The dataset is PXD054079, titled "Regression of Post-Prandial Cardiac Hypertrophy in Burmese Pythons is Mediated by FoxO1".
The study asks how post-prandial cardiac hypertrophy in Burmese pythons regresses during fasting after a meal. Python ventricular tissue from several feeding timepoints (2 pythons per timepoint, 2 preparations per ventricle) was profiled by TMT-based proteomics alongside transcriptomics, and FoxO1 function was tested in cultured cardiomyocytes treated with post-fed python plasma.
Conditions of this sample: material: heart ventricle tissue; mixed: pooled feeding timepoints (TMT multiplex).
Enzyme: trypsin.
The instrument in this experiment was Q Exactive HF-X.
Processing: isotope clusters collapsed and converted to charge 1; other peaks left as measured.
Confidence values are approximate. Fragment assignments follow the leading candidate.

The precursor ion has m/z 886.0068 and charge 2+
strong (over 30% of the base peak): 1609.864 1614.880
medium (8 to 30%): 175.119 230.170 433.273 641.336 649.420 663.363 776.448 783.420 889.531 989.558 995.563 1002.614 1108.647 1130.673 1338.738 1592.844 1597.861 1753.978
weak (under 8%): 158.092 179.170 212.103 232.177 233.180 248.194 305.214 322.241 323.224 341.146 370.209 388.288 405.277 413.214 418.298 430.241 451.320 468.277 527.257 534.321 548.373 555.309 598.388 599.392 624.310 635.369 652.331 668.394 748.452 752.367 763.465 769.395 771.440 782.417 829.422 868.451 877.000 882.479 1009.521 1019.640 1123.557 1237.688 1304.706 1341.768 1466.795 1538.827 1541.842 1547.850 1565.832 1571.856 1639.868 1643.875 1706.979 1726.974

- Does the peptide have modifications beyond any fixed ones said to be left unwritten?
  Yes, it is modified: a TMTpro tag on the N-terminus.

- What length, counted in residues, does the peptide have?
  Residues: 13.

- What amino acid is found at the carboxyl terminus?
  The residue is arginine (R).

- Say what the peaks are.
  y1 +R 175.12, y4 +PSA 430.24, y6 +PN 641.34, y7 +Q 769.40, y8 +L 882.48, y9 +L 995.56, y10 +I 1108.65, y11 +E 1237.69, y12 +T 1338.74, b1 +(tmtpro)-Q 433.27, b2 +T 534.32, b3 +E 663.36, b4 +I 776.45, b5 +L 889.53, b6 +L 1002.61, b7 +Q 1130.67, b9 +PN 1341.77, y1-NH3 158.09, y4-NH3 413.21, y5-NH3 527.26, y6-NH3 624.31, y7-NH3 752.37, a1 405.28, a3 635.37, a4 748.45, prec-H2O++ 877.00, cleaved tag 305.21

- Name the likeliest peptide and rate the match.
  (tmtpro)-QTEILLQPNPSAR
How sure: very high
Also possible: none

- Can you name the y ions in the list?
  y1, y4, y6, y7, y8, y9, y10, y11 and y12.